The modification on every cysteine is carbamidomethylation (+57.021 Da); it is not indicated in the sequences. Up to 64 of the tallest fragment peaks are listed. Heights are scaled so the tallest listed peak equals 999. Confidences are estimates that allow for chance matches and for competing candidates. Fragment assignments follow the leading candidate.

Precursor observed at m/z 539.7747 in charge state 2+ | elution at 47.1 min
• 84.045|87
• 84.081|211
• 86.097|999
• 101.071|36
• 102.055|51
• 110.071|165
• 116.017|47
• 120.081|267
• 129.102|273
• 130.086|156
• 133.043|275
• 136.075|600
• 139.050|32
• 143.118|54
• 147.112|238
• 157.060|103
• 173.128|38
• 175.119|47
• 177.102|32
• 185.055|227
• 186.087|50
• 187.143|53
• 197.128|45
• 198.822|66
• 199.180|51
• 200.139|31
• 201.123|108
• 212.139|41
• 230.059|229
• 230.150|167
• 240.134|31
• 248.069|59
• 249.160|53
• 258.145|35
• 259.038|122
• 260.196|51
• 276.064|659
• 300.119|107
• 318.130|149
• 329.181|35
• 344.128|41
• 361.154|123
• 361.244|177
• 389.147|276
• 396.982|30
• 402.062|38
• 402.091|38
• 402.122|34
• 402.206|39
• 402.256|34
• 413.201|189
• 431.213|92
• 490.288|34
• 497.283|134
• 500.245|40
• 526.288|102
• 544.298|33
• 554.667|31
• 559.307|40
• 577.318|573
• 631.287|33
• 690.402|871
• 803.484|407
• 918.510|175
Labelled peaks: 147.112 y1, 260.196 y2, 361.244 y3, 490.288 y4, 577.318 y5, 690.402 y6, 803.484 y7, 918.510 y8, 276.064 b2, 389.147 b3, 129.102 y1-H2O, 130.086 y1-NH3, 559.307 y5-H2O, 133.043 a1, 248.069 a2, 361.154 a3, 173.128 int. LS-CO, 201.123 int. LS, 300.119 int. SET-H2O, 318.130 int. SET, 431.213 int. LSET, 84.045 imm. E-H2O, 84.081 imm. K-NH3, 86.097 imm. L/I, 102.055 imm. E
Putative IDs:
1. CDILSETIK (99%)
PTMs: only the fixed ones | Elemental formula: C45H79N11O17S | Matched intensity: 64% | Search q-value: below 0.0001 | Protein: Twinfilin (A0A5K4F4J4) | Organism: Schistosoma mansoni | Order not shown by the fragments: none

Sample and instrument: The sample material stems from Schistosoma mansoni. The sample: material: esophageal fragment of adult worm; time: adult, 45 days after mouse infection. The peptides result from digestion with trypsin. Source instrument: Q Exactive HF.